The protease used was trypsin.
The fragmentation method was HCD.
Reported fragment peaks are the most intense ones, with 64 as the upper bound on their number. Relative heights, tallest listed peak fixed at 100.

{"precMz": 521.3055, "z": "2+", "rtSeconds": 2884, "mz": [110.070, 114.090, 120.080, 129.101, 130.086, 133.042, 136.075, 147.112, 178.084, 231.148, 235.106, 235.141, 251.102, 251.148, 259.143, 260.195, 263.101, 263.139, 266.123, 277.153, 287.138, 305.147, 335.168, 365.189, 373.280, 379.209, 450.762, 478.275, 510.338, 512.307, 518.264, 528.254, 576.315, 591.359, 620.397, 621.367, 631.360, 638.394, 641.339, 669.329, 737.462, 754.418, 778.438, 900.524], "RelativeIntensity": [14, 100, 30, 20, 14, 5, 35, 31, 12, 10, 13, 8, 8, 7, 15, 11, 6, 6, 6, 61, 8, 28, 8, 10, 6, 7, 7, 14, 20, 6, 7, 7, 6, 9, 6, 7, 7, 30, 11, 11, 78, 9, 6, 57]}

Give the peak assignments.
147.112 is y1 +K; 260.195 is y2 +L; 373.280 is y3 +L; 510.338 is y4 +H; 638.394 is y5 +Q; 737.462 is y6 +V; 900.524 is y7 +Y; 450.762 is y7(2+); 305.147 is b2 +[Acetyl]-VY; 669.329 is b5 +VQH; 335.168 is b5(2+); 129.101 is y1-18; 130.086 is y1-17; 621.367 is y5-17; 287.138 is b2-18; 114.090 is a1; 277.153 is a2; 641.339 is a5; 512.307 is prec-18(2+); 235.141 is int(YV-28); 251.148 is int(HL); 263.139 is int(YV); 266.123 is int(QH); 365.189 is int(VQH); 379.209 is int(QHL); 478.275 is int(VQHL); 528.254 is int(YVQH); 110.070 is immonium H; 136.075 is immonium Y

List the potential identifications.
#1 [Acetyl]-VYVQHLLK, probability 99%